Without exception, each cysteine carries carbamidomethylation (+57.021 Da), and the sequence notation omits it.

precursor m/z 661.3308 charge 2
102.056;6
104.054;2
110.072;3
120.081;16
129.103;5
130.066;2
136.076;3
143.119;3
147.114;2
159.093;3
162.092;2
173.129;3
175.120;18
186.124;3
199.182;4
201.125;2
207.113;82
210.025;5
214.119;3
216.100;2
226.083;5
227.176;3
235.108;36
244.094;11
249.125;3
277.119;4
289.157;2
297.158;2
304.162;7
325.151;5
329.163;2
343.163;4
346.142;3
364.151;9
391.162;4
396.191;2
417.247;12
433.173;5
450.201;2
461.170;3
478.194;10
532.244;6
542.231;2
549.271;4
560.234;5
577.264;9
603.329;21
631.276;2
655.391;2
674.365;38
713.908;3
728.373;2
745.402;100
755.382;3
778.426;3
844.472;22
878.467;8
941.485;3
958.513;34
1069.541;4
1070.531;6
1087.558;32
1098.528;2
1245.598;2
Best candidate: SFENVAAWLER [very high, 99%]
Modified residues: none
Chemical formula: C60H88N16O18
Calculated monoisotopic mass: 1320.6463 Da
Share of listed intensity explained: 87%
Backbone bonds with an ion: 9 of 10
Assignments:
| m/z | ion |
|---|---|
| 175.120 | y1 +R |
| 304.162 | y2 +E |
| 417.247 | y3 +L |
| 603.329 | y4 +W |
| 674.365 | y5 +A |
| 745.402 | y6 +A |
| 844.472 | y7 +V |
| 958.513 | y8 +N |
| 1087.558 | y9 +E |
| 235.108 | b2 +SF |
| 364.151 | b3 +E |
| 478.194 | b4 +N |
| 577.264 | b5 +V |
| 728.373 | y6-NH3 |
| 941.485 | y8-NH3 |
| 1069.541 | y9-H2O |
| 1070.531 | y9-NH3 |
| 346.142 | b3-H2O |
| 461.170 | b4-NH3 |
| 560.234 | b5-NH3 |
| 631.276 | b6-NH3 |
| 207.113 | a2 |
| 450.201 | a4 |
| 549.271 | a5 |
| 186.124 | int. NV-CO |
| 214.119 | int. NV |
| 216.100 | int. EN-CO |
| 226.083 | int. EN-H2O |
| 244.094 | int. EN |
| 249.125 | int. FE-CO |
| 277.119 | int. FE |
| 325.151 | int. ENV-H2O |
| 329.163 | int. AAW |
| 343.163 | int. ENV |
| 391.162 | int. FEN |
| 102.056 | imm E |
| 120.081 | imm F |
| 159.093 | imm W |

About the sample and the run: Proteolytic enzyme: trypsin. Data acquired on Q Exactive.